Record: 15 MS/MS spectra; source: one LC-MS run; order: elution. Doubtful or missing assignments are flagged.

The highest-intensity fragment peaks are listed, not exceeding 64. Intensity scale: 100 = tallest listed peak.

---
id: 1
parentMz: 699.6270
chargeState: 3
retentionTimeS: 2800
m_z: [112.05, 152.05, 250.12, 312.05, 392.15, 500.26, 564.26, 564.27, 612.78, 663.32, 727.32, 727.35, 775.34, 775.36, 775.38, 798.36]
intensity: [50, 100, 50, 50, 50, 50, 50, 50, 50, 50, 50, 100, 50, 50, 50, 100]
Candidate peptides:
1. S[Phospho]LSTEM[Oxidation]GAPGAGGSAYGGM[Oxidation]GAR (30%)
2. SLS[Phospho]TEM[Oxidation]GAPGAGGSAYGGM[Oxidation]GAR (15%)
3. SLST[Phospho]EM[Oxidation]GAPGAGGSAYGGM[Oxidation]GAR (15%)
Too few site-determining ions to place the modification firmly.
Fragment matches under the best match: 564.26 = y6, 727.32 = y7, 798.36 = y8, 612.78 = y14²⁺, 663.32 = y7-CH4SO, 775.34 = b8-H3PO4

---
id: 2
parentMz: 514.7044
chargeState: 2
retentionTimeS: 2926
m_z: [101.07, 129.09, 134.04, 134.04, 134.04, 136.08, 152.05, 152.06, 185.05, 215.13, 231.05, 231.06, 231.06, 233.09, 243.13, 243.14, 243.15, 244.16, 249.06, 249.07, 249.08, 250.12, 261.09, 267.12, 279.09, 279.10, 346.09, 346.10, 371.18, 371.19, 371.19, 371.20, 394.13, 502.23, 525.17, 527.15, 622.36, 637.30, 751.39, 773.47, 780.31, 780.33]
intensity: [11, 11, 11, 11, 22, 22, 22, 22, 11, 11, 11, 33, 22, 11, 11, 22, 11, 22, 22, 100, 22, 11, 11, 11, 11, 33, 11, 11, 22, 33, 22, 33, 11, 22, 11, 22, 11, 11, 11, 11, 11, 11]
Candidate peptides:
1. LEQMYDDD (99%)
Molecular formula: C42H61N9O19S | Backbone bonds with an ion: 5 of 7
Fragment matches: 134.04 = y1, 249.07 = y2, 243.13 = b2, 371.19 = b3, 502.23 = b4, 780.33 = b6, 231.06 = y2-H2O, 346.09 = y3-H2O, 136.08 = immonium Y

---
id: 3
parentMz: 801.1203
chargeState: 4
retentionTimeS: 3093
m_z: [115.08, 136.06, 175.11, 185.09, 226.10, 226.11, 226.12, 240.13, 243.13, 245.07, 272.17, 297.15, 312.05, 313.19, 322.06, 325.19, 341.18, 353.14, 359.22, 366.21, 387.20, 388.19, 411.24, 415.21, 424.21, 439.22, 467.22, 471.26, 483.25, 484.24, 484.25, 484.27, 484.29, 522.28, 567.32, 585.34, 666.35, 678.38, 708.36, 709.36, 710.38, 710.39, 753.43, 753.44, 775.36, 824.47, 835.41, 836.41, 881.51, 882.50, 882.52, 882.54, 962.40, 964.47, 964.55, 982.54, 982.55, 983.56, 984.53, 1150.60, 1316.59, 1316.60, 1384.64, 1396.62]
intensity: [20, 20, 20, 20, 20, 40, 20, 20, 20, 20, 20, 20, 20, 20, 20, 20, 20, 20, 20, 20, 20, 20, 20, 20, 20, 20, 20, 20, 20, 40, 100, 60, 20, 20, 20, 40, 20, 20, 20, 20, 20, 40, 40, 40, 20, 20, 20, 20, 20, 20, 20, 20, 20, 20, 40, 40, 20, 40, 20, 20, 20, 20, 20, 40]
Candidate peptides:
1. KGQVATPAAGTPAVGGT[Phospho]PQPGSEEGS[Phospho]PQPPDR (55%)
2. KGQVATPAAGTPAVGGTPQPGS[Phospho]EEGS[Phospho]PQPPDR (30%)
Too few site-determining ions to place the modification firmly.
Protein match: Chromatin-remodelling complex ATPase ISWI2 (CHLRE_12g508150v5, Q4JLR9) | Location: 1049-1080
Fragment matches under the best match: 387.20 = y3, 484.25 = y4, 709.36 = y6, 484.29 = b5, 585.34 = b6, 753.43 = b8, 824.47 = b9, 982.54 = b11, 1150.60 = b13, 467.22 = y4-NH3, 835.41 = y8-H3PO4, 297.15 = b3-NH3, 567.32 = b6-H2O, 325.19 = internal PAVG, 341.18 = internal ATPA, 836.41 = y8-H3PO4+i

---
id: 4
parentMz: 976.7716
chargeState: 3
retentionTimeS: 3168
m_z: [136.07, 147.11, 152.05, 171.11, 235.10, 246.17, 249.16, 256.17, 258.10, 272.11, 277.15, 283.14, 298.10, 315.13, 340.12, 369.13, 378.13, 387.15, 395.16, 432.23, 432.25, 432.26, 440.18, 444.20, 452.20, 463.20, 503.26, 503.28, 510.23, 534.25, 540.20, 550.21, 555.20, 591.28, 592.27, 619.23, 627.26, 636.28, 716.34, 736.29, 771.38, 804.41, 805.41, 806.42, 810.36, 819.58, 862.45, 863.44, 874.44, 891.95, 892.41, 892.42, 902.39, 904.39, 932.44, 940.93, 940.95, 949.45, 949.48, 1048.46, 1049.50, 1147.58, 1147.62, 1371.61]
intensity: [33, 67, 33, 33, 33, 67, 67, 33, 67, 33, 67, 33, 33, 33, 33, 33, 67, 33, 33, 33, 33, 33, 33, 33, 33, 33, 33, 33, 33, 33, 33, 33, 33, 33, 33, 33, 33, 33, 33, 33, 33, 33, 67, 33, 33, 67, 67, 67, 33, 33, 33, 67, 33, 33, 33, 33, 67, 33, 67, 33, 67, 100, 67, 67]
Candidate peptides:
1. YLQDAEADAAPSGPGNGS[Phospho]PTSGGSSAAGEVK (40%)
2. YLQDAEADAAPS[Phospho]GPGNGSPTSGGSSAAGEVK (25%)
3. YLQDAEADAAPSGPGNGSPT[Phospho]SGGSSAAGEVK (20%)
Too few site-determining ions to place the modification firmly.
Protein match: Uncharacterized protein (CHLRE_16g678808v5, A0A2K3CU23) | Location: 386-416
Fragment matches under the best match: 432.25 = y4, 503.28 = y5, 805.41 = y9, 949.45 = y11, 277.15 = b2, 591.28 = b5, 1048.46 = b10, 932.44 = y11-NH3, 771.38 = y18-H3PO4²⁺, 249.16 = a2

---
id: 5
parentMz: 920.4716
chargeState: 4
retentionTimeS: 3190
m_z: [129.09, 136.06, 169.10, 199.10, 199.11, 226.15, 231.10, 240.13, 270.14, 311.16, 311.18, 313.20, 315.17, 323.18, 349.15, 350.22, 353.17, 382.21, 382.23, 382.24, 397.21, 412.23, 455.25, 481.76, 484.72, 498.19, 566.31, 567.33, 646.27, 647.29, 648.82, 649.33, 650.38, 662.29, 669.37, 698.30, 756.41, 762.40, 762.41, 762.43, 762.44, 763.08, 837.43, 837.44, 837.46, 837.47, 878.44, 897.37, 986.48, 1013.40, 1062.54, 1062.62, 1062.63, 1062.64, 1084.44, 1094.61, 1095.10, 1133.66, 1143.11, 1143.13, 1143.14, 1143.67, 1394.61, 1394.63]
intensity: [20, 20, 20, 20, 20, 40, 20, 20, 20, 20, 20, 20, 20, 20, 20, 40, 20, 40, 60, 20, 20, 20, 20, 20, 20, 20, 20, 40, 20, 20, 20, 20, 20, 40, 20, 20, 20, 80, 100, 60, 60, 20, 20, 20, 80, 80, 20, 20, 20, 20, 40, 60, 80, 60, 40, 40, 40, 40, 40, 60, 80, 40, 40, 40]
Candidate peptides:
1. RRS[Phospho]PS[Phospho]PATAPAAAPPTTPTAAATAATAPKPAPASAPAR (85%)
Molecular formula: C152H254N48O54P2 | Backbone bonds with an ion: 10 of 37 | Protein match: EF-hand domain-containing protein (CHLRE_06g283634v5, A0A2K3DPT9) | Location: 902-939
Fragment matches: 669.37 = y7, 837.46 = y9, 1062.62 = y11, 1133.66 = y12, 567.33 = y12²⁺, 412.23 = y13³⁺, 1094.61 = y24²⁺, 1143.13 = y25²⁺, 762.41 = y25³⁺, 1013.40 = b8, 1084.44 = b9, 662.29 = b12²⁺, 1394.61 = b13, 382.23 = b3-H3PO4, 498.19 = b8-H2O²⁺, 986.48 = b9-H3PO4, 648.82 = b13-H3PO4²⁺, 315.17 = internal TAAA, 649.33 = b13-H3PO4²⁺+i

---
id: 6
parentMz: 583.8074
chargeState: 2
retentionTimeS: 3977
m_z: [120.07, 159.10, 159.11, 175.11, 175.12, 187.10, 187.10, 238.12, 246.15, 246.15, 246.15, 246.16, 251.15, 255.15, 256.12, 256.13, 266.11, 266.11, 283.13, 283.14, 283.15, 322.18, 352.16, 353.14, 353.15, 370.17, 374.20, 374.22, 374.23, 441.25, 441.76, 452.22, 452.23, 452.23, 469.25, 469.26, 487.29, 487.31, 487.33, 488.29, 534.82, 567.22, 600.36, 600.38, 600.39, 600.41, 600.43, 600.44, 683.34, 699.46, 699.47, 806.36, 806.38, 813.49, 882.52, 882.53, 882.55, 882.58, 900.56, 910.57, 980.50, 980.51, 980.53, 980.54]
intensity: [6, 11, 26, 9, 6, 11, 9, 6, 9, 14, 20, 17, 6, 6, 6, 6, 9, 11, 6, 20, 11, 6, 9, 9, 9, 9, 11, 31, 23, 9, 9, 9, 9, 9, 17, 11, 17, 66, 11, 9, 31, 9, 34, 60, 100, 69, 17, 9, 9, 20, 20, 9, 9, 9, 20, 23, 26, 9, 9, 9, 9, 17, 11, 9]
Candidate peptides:
1. SVS[Phospho]NVLLQAR (99%)
Molecular formula: C46H84N15O18P | Backbone bonds with an ion: 8 of 9 | Protein match: EF-hand domain-containing protein (CHLRE_13g607650v5, A0A2K3D1K1) | Location: 1165-1174
Fragment matches: 175.12 = y1, 246.15 = y2, 374.22 = y3, 487.31 = y4, 600.38 = y5, 699.46 = y6, 813.49 = y7, 980.50 = y8, 567.22 = b5, 882.52 = y8-H3PO4, 441.76 = y8-H3PO4²⁺, 256.13 = b3-H3PO4, 370.17 = b4-H3PO4, 469.25 = b5-H3PO4, 534.82 = p-H3PO4²⁺

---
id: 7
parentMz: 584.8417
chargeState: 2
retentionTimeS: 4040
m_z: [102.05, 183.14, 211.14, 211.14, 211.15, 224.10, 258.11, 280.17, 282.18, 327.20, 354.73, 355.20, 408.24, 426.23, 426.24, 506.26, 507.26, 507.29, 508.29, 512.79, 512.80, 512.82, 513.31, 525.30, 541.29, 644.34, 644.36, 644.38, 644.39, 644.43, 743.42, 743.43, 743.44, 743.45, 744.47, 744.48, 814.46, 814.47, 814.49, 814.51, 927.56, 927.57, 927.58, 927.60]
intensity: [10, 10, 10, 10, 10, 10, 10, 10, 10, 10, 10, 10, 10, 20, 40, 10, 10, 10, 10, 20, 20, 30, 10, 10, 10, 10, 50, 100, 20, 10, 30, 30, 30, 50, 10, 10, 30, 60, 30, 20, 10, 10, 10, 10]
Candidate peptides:
1. GSPLAVGAEIVR (90%)
Molecular formula: C51H89N15O16 | Backbone bonds with an ion: 5 of 11 | Protein match: Mitochondrial substrate carrier protein (CHLRE_16g672650v5, A0A2K3CVN0) | Location: 23-34
Fragment matches: 644.38 = y6, 743.44 = y7, 814.47 = y8, 927.56 = y9, 512.82 = y10²⁺, 355.20 = b4, 426.24 = b5, 525.30 = b6, 224.10 = b3-H2O, 507.29 = b6-H2O, 258.11 = internal GAE

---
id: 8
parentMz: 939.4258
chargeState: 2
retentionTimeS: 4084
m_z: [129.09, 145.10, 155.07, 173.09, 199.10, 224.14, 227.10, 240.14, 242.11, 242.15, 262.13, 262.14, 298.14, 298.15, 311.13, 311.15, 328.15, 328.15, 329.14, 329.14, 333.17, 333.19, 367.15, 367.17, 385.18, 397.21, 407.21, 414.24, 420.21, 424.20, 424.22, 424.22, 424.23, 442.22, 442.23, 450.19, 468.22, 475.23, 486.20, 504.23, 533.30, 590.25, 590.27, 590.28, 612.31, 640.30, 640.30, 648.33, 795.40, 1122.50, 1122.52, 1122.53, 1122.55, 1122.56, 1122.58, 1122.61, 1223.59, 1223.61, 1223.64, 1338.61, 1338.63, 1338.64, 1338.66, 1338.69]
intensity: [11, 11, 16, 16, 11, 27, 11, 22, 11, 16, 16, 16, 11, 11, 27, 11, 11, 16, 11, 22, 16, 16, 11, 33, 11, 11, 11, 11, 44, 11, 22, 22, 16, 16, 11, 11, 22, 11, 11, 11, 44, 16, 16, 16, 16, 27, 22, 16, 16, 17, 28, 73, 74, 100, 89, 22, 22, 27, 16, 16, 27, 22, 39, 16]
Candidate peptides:
1. ATSS[Phospho]IDTPETFDLSADK (50%)
2. ATS[Phospho]SIDTPETFDLSADK (30%)
3. AT[Phospho]SSIDTPETFDLSADK (15%)
Too few site-determining ions to place the modification firmly.
Protein match: Thioredoxin reductase (CHLRE_01g054150v5, A0A2K3E888) | Location: 412-428
Fragment matches under the best match: 262.14 = y2, 333.17 = y3, 420.21 = y4, 533.30 = y5, 648.33 = y6, 795.40 = y7, 1122.53 = y10, 1223.59 = y11, 612.31 = y11²⁺, 1338.61 = y12, 504.23 = y9-H2O²⁺, 242.11 = b3-H2O, 329.14 = b4-H3PO4, 442.23 = b5-H3PO4, 145.10 = a2, 328.15 = internal TPE, 590.25 = internal PETFD

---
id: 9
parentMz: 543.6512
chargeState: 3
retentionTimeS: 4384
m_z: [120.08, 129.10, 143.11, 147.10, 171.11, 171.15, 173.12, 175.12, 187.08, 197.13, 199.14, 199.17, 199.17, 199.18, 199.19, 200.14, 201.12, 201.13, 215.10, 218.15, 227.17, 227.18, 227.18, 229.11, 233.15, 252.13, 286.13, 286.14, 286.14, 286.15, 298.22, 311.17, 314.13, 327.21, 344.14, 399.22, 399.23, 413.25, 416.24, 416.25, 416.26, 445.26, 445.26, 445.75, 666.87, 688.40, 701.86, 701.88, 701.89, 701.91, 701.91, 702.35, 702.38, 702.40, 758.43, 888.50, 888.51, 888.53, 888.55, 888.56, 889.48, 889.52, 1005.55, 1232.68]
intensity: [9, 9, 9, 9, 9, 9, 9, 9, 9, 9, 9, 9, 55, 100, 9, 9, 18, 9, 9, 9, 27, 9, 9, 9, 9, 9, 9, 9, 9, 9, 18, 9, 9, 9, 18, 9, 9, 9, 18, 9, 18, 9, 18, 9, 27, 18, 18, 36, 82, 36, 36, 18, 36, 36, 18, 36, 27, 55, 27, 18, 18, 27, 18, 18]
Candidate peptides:
1. IIAVDIDPTKFPTAK (90%)
Molecular formula: C76H125N17O22 | Backbone bonds with an ion: 6 of 14 | Protein match: S-(hydroxymethyl)glutathione dehydrogenase (CHLRE_12g543400v5, A0A2K3D6R4) | Location: 223-237
Fragment matches: 218.15 = y2, 416.25 = y4, 889.52 = y8, 445.26 = y8²⁺, 701.88 = y13²⁺, 758.43 = y14²⁺, 227.18 = b2, 298.22 = b3, 399.23 = y4-NH3, 199.18 = a2, 286.14 = internal AVD, 327.21 = internal PTK, 120.08 = immonium F

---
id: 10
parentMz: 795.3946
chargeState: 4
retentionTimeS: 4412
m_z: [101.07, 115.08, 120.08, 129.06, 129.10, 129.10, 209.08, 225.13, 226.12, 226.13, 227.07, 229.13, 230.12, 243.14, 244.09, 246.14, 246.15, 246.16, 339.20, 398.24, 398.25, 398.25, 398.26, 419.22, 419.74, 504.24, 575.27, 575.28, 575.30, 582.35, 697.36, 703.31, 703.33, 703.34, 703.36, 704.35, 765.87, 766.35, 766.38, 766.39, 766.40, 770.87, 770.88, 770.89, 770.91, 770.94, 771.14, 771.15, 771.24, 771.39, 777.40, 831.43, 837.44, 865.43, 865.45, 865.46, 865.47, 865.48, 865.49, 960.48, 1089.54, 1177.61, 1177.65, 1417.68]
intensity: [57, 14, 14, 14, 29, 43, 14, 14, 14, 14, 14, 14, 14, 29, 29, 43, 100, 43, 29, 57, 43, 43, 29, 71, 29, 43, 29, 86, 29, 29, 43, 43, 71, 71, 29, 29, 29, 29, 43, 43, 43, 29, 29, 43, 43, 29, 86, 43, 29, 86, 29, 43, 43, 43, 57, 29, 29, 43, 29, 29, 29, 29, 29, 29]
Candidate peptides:
1. AGIRPSDS[Phospho]VQDSLNKLAQEEEKQAEEAR (80%)
2. AGIRPSDSVQDS[Phospho]LNKLAQEEEKQAEEAR (15%)
Too few site-determining ions to place the modification firmly.
Protein match: Putative ABC transporter (CrMRP2, Q50JT7) | Location: 694-721
Fragment matches under the best match: 246.15 = y2, 504.24 = y4, 575.28 = y5, 703.34 = y6, 831.43 = y7, 960.48 = y8, 1089.54 = y9, 1417.68 = y12, 765.87 = y13²⁺, 398.25 = b4, 582.35 = b6, 697.36 = b7, 229.13 = y2-NH3, 766.38 = b8-H3PO4, 865.45 = b9-H3PO4, 770.89 = p-H3PO4⁴⁺, 771.14 = p-H3PO4⁴⁺+i, 771.39 = p-H3PO4⁴⁺+2i

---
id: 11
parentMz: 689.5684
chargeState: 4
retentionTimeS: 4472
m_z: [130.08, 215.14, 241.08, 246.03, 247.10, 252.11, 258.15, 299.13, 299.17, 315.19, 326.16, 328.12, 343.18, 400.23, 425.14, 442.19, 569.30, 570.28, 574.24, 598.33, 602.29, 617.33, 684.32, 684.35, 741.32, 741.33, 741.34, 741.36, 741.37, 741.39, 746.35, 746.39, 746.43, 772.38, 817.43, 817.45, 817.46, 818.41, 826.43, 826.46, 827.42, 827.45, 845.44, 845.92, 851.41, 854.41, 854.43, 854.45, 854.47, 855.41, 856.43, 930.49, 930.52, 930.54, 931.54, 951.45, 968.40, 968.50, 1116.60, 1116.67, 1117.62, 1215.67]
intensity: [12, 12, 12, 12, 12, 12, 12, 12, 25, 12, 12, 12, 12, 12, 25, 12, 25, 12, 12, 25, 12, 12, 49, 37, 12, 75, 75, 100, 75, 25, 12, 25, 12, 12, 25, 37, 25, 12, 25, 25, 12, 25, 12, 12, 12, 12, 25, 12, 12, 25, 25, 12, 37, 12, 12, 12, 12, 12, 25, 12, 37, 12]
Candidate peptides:
1. RWPEDGINT[Phospho]EDM[Oxidation]VWLAEEANKR (90%)
Molecular formula: C115H176N33O42PS | Backbone bonds with an ion: 9 of 21 | Protein match: Uncharacterized protein (CHLRE_06g300550v5, A0A2K3DQY7) | Location: 69-90
Fragment matches: 617.33 = y5, 746.39 = y6, 817.43 = y7, 930.49 = y8, 1215.67 = y10, 343.18 = b2, 684.32 = b5, 741.33 = b6, 854.41 = b7, 400.23 = y3-NH3, 326.16 = b2-NH3, 951.45 = b8-NH3, 315.19 = a2

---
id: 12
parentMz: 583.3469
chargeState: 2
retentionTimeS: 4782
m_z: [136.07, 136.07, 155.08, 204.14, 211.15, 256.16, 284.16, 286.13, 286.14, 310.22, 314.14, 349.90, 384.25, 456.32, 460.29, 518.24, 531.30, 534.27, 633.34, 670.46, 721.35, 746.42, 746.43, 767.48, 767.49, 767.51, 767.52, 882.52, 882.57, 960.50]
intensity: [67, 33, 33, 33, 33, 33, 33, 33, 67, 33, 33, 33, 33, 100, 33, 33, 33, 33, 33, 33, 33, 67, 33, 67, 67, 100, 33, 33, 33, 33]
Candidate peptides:
1. [Acetyl]-AGIDPTLPIVK (90%)
Molecular formula: C54H92N12O16 | Backbone bonds with an ion: 4 of 10 | Protein match: Coatomer subunit zeta (CHLRE_08g371450v5, A0A2K3DH79) | Location: 2-12
Fragment matches: 456.32 = y4, 670.46 = y6, 767.49 = y7, 384.25 = y7²⁺, 882.52 = y8, 284.16 = b3, 256.16 = a3

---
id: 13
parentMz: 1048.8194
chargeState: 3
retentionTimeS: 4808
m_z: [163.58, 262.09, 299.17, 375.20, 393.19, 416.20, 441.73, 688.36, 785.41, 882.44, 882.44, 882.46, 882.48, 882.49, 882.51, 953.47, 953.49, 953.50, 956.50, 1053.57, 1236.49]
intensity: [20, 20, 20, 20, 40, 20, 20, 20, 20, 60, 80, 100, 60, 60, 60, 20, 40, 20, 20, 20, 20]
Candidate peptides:
1. NALYDGEDDNEIEDIEEQVAPPPTDAER (60%)
Fragment matches: 375.20 = y3, 393.19 = y7²⁺, 882.44 = y8, 441.73 = y8²⁺, 953.47 = y9, 299.17 = b3

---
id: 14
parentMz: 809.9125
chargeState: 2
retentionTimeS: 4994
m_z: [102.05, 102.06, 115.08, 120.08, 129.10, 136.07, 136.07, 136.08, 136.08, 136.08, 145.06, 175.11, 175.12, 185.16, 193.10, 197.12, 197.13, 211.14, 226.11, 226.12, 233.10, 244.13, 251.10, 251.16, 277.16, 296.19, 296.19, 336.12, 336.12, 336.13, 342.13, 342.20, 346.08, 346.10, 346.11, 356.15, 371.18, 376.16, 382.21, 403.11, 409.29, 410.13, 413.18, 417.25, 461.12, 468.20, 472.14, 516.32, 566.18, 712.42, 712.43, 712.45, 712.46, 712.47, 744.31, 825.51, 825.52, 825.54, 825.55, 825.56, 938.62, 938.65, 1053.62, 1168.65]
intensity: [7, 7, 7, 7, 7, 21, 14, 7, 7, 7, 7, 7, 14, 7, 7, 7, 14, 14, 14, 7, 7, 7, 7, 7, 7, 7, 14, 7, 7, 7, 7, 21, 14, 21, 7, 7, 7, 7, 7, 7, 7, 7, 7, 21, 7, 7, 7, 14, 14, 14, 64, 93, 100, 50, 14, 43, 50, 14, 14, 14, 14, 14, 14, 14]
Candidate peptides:
1. YGDDDDLLPVVLER (99%)
Molecular formula: C71H111N17O26 | Backbone bonds with an ion: 8 of 13 | Protein match: Putative aquaporin (CHLRE_12g549300v5, Q5VLJ9) | Location: 39-52
Fragment matches: 175.12 = y1, 417.25 = y3, 516.32 = y4, 712.43 = y6, 825.52 = y7, 1053.62 = y9, 1168.65 = y10, 336.12 = b3, 566.18 = b5, 193.10 = a2, 342.20 = internal DLL, 136.08 = immonium Y

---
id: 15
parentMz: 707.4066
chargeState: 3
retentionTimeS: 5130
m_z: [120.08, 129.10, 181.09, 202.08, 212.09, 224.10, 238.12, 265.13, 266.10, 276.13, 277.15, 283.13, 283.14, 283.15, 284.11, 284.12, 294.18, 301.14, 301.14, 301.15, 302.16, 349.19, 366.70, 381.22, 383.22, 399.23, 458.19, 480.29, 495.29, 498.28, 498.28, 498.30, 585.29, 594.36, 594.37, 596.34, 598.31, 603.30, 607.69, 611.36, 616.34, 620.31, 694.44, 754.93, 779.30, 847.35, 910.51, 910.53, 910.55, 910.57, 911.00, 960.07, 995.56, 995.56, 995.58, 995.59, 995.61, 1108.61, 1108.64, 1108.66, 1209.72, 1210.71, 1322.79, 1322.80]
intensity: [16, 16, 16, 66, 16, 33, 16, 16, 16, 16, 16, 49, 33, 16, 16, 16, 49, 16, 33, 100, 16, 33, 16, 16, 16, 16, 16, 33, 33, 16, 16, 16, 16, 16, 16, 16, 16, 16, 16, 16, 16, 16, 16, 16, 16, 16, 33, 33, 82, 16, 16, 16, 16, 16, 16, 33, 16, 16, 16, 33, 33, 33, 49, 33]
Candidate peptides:
1. NSVPTLSVLTITSNVVYGKK (90%)
Molecular formula: C95H162N24O30 | Backbone bonds with an ion: 8 of 19
Fragment matches: 495.29 = y4, 594.36 = y5, 995.56 = y9, 498.28 = y9²⁺, 1108.64 = y10, 1322.79 = y12, 754.93 = y14²⁺, 910.53 = y17²⁺, 960.07 = y18²⁺, 301.15 = b3, 596.34 = y11-H2O²⁺, 283.14 = b3-H2O, 284.12 = b3-NH3, 1108.61 = b11-NH3, 349.19 = internal YGK

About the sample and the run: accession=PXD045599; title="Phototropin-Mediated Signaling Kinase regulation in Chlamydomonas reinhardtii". The material is from Chlamydomonas reinhardtii. Cell lysis, methanol-chloroform precipitation, trypsin digestion, C18 cleanup, Fe-IMAC phosphopeptide enrichment, nanoUPLC C18 separation, TripleTOF 5600, label-free. Proteolytic enzyme: trypsin. Mass spectrometer: TripleTOF 5600.